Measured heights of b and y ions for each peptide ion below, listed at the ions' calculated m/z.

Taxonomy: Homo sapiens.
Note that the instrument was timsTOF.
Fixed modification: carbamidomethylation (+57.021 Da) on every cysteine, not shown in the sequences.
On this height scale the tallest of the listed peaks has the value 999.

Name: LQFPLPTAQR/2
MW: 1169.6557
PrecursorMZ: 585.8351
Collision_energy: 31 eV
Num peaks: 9
242.1499 121 b2
389.2183 203 b3
475.2623 117 y4
486.2711 133 b4
572.3151 162 y5
685.3992 78 y6
782.4519 999 y7
929.5203 293 y8
1057.5789 79 y9

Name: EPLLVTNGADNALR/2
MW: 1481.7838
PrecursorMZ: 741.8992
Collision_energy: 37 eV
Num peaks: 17
340.1867 223 b3
359.2401 999 y3
453.2708 684 b4
473.2831 891 y4
552.3392 584 b5
588.3100 515 y5
659.3471 530 y6
716.3686 407 y7
830.4115 822 y8
931.4592 922 y9
1010.5153 845 b10
1030.5276 945 y10
1124.5582 538 b11
1143.6117 384 y11
1195.5953 577 b12
1256.6957 722 y12
1308.6794 438 b13

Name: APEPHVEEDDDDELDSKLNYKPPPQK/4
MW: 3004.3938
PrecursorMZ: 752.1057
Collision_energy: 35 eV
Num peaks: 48
283.6685 320 y5++
298.1397 250 b3
347.7159 339 y6++
372.2242 568 y3
429.2476 159 y7++
445.2061 403 b8++
469.2769 396 y4
486.2691 254 y8++
502.7196 428 b9++
532.2514 159 b5
542.8111 441 y9++
560.2331 602 b10++
566.3297 190 y5
606.8586 273 y10++
617.7466 346 b11++
631.3198 339 b6
650.3746 533 y11++
675.2600 634 b12++
694.4246 111 y6
707.8881 999 y12++
739.7813 663 b13++
760.3624 371 b7
764.4301 939 y13++
796.3234 415 b14++
828.9514 387 y14++
853.8369 285 b15++
857.4880 225 y7
886.4649 323 y15++
889.4050 101 b8
943.9783 222 y16++
961.4003 327 b17++
971.5309 124 y8
1001.4918 231 y17++
1004.4319 279 b9
1017.9424 365 b18++
1059.0052 162 y18++
1074.9639 285 b19++
1084.6150 279 y9
1119.4589 140 b10
1123.5266 317 y19++
1156.4955 511 b20++
1188.0479 178 y20++
1220.5430 143 b21++
1234.4858 168 b11
1237.5822 308 y21++
1299.7419 292 y11
1349.5128 171 b12
1478.5554 117 b13

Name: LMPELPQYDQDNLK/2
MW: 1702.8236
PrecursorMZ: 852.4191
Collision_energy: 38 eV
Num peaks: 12
342.1846 520 b3
471.2272 316 b4
489.2667 785 y4
584.3112 979 b5
617.3253 724 y5
732.3522 734 y6
809.4226 652 b7
895.4156 316 y7
1023.4742 367 y8
1120.5270 999 y9
1233.6110 398 y10
1459.7063 418 y12

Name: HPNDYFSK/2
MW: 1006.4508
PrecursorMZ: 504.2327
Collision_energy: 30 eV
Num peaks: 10
234.1448 679 y2
349.1619 528 b3
381.2133 275 y3
464.1888 999 b4
544.2766 494 y4
627.2521 163 b5
659.3035 517 y5
773.3464 971 y6
774.3206 573 b6
870.3992 701 y7

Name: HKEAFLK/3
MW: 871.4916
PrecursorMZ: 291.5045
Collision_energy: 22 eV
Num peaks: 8
260.1969 492 y2
266.1612 800 b2
395.2037 551 b3
407.2653 213 y3
466.2408 580 b4
478.3024 999 y4
607.3450 411 y5
613.3093 360 b5

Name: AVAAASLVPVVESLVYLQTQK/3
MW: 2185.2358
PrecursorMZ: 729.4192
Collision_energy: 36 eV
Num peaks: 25
242.1499 571 b3
275.1714 394 y2
313.1870 496 b4
376.2191 483 y3
384.2242 612 b5
471.2562 455 b6
504.2776 639 y4
584.3402 816 b7
617.3617 836 y5
683.4086 584 b8
752.4245 700 y13++
780.4250 741 y6
780.4614 197 b9
801.9587 530 y14++
879.4935 999 y7
879.5298 238 b10
978.5983 224 b11
992.5775 653 y8
1079.6095 319 y9
1107.6409 251 b12
1194.6729 251 b13
1208.6521 523 y10
1307.7206 272 y11
1307.7570 265 b14
1503.8417 449 y13